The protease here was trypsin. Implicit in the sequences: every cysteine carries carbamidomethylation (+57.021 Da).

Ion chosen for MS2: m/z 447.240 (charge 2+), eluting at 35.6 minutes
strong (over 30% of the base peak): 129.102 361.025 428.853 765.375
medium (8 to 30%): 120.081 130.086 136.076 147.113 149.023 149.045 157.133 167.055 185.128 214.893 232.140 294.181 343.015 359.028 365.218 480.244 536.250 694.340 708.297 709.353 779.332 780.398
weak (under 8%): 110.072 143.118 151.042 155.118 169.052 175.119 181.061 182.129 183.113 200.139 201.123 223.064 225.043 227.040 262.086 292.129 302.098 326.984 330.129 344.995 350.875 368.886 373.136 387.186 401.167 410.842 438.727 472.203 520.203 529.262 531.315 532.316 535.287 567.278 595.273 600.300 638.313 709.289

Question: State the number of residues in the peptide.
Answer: The peptide has 8 residues.

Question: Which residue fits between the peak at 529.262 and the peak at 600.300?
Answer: The difference is 71.038, which corresponds to alanine (A), residue mass 71.037.

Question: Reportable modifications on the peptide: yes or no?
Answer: None to report.

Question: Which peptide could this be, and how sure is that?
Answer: KAVDDAFK
P(correct): 0.99

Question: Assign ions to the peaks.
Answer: 129.102 [y1-H2O], 765.375 [y7], 147.113 [y1], 130.086 [y1-NH3], 694.340 [y6], 120.081 [F immonium], 294.181 [y2], 365.218 [y3], 480.244 [y4], 595.273 [y5], 438.727 [p-NH3++], 401.167 [AVDD internal], 302.098 [DDA internal], 183.113 [b2-NH3], 600.300 [b6], 529.262 [b5], 330.129 [VDD internal], 200.139 [b2], 182.129 [b2-H2O]

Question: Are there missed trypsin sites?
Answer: Missed cleavage count: 1; located after K1.

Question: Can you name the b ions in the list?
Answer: b2, b5 and b6.

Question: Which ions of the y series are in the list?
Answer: y1, y2, y3, y4, y5, y6 and y7.